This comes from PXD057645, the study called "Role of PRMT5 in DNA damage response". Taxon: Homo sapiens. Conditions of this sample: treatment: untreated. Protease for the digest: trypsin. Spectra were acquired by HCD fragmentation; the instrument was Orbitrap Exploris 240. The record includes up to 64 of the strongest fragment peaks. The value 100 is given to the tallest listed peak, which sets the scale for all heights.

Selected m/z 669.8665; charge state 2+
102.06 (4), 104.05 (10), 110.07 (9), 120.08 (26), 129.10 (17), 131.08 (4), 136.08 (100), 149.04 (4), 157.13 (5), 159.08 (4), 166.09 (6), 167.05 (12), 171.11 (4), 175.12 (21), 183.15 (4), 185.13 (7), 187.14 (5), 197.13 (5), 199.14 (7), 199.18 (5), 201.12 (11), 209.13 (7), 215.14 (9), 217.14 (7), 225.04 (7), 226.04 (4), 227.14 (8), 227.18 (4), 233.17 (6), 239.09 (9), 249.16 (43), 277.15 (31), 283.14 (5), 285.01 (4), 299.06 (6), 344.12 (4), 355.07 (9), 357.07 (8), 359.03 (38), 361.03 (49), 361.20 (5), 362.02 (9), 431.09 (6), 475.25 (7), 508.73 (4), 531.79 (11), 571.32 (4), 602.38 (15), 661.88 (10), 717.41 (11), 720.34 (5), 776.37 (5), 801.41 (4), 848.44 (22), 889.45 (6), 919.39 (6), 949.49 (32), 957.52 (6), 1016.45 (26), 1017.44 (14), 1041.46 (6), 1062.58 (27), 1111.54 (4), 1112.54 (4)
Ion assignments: [(136.08, "imm. Y"), (249.16, "a2"), (949.49, "y7"), (277.15, "b2"), (1062.58, "y8"), (848.44, "y6"), (175.12, "y1"), (602.38, "y4"), (717.41, "y5"), (531.79, "y8++"), (104.05, "imm. M"), (215.14, "int(LT)"), (475.25, "y7++"), (361.20, "y2"), (197.13, "int(LT-H2O)"), (187.14, "int(LT-CO)"), (199.18, "int(LL-CO)"), (227.18, "int(LL)")]
Suggested sequence: YLLTMDKLWR (99%)
Mods: none | Elemental formula: C63H99N15O15S | Calculated mass: 1337.7166 Da | Explained intensity: 47% | Bond coverage: 7 of 9 | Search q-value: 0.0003 | Source protein: SUMO-activating enzyme subunit 2 (UBA2, Q9UBT2) | Location: 265-274 | Residues the ladder does not order: Y1-L2, K7-L8